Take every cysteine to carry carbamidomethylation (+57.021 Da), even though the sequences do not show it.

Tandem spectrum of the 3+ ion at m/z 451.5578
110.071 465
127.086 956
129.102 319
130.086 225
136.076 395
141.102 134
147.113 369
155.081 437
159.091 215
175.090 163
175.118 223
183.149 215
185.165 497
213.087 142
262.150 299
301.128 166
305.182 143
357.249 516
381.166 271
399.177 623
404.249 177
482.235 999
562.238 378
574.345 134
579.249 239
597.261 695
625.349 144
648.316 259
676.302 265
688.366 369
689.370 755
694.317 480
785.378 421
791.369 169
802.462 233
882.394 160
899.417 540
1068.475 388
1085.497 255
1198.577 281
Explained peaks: {"y1": 147.113, "y3": 305.182, "y4": 404.249, "y6": 648.316, "y7": 785.378, "y8": 899.417, "y9": 1085.497, "y10": 1198.577, "b2": 155.081, "y1-H2O": 129.102, "y1-NH3": 130.086, "y8-NH3": 882.394, "y9-NH3": 1068.475, "a2": 127.086, "H immonium": 110.071, "W immonium": 159.091}
Peptide: GPLWNHEDVSAK, secure
Calculated mass: 1351.6521 Da
Matched intensity: 40%
Cleavages seen: 8 of 11
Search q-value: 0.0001
Measured neutral mass: 1351.652 Da
Stretches of unproven order: G1-P2, E7-D8, S10-A11

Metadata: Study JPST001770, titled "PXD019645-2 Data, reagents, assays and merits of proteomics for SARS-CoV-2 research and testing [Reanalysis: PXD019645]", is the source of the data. Digestion: trypsin. The measurements were made on Orbitrap Fusion Lumos.